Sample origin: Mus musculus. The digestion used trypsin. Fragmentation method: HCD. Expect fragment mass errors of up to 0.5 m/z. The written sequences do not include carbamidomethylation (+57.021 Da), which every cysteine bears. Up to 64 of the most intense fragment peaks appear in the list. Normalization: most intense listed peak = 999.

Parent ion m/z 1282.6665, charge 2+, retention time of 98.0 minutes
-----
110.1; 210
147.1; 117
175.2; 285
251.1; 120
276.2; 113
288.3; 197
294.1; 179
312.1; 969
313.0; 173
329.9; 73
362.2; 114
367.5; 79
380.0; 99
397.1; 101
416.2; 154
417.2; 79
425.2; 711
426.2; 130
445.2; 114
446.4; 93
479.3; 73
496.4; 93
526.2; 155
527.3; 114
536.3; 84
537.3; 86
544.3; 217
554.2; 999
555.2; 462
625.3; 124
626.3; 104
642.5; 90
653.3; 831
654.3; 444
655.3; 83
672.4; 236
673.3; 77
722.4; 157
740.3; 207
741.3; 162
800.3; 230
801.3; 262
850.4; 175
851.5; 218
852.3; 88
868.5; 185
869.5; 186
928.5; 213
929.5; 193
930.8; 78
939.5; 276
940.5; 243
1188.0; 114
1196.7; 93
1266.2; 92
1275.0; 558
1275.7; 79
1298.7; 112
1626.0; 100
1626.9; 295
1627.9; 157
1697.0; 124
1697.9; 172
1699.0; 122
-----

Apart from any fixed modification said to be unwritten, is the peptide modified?
Nope.

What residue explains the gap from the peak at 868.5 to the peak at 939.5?
Gap of 71.0 observed, consistent with residue mass 71.0 for alanine (A).

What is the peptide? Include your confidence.
SSHLEVSQASQLLQQQQQQQLR - almost certain

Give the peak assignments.
| m/z | ion |
|---|---|
| 110.1 | H immonium |
| 147.1 | a2+ |
| 175.2 | y1+ or b2+ |
| 288.3 | y2+ |
| 294.1 | b3-H2O+ |
| 312.1 | b3+ |
| 397.1 | a4+ |
| 416.2 | y3+ |
| 425.2 | b4+ |
| 426.2 | b4+ 13C |
| 536.3 | b5-H2O+ |
| 537.3 | b5-NH3+ |
| 544.3 | y4+ |
| 554.2 | b5+ |
| 555.2 | b5+ 13C |
| 625.3 | a6+ |
| 653.3 | b6+ |
| 654.3 | b6+ 13C |
| 672.4 | y5+ |
| 673.3 | y5+ 13C |
| 722.4 | b7-H2O+ |
| 740.3 | b7+ |
| 800.3 | y6+ |
| 850.4 | b8-H2O+ |
| 851.5 | b8-NH3+ |
| 852.3 | b8-NH3+ 13C |
| 868.5 | b8+ |
| 928.5 | y7+ |
| 939.5 | b9+ |
| 1697.0 | y14+ |